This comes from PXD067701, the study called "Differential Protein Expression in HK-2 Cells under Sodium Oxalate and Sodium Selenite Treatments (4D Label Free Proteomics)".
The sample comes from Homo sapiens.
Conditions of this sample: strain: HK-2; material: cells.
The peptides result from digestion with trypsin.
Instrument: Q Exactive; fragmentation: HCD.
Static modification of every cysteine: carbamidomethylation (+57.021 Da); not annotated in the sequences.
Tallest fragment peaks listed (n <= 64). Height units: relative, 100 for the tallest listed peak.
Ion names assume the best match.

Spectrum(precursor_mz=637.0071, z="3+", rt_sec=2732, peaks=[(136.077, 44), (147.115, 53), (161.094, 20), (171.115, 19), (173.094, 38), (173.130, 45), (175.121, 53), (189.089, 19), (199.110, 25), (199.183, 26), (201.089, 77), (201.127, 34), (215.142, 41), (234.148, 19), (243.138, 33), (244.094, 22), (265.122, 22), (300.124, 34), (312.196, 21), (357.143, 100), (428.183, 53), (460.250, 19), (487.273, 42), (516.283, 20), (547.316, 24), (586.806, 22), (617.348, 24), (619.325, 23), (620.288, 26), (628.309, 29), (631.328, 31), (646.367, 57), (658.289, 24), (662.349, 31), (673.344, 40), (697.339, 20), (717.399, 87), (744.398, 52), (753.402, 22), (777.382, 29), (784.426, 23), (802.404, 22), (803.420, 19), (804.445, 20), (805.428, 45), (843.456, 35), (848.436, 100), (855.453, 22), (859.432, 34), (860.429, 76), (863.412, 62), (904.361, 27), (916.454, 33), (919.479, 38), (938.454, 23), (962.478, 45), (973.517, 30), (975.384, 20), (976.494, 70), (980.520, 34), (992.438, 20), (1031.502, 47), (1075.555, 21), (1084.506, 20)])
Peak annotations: a2 = 173.094, y1 = 175.121, b2 = 201.089, y5 = 516.283, y10++ = 547.316, y6 = 631.328, y12++ = 662.349, b13++ = 697.339, y7 = 744.398, y14-NH3++ = 753.402, b16-NH3++ = 802.404, y15++ = 805.428, y8 = 843.456, b17-NH3++ = 859.432, y17++ = 919.479, y9 = 980.520
Ranked matches:
#1 AEVSQATELHVLDVAGNR, probability 0.99
Formula: C80H133N25O29 | Calculated mass: 1907.9701 Da | Precursor error: +15.4 ppm | Explained intensity: 25% | Cleavages seen: 11 of 17 | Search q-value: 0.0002 | Measured neutral mass: 1907.999 Da | Specificity: one end was not made by the enzyme | Order not fixed by the main ion series: S4-A6, T7-E8, V14-N17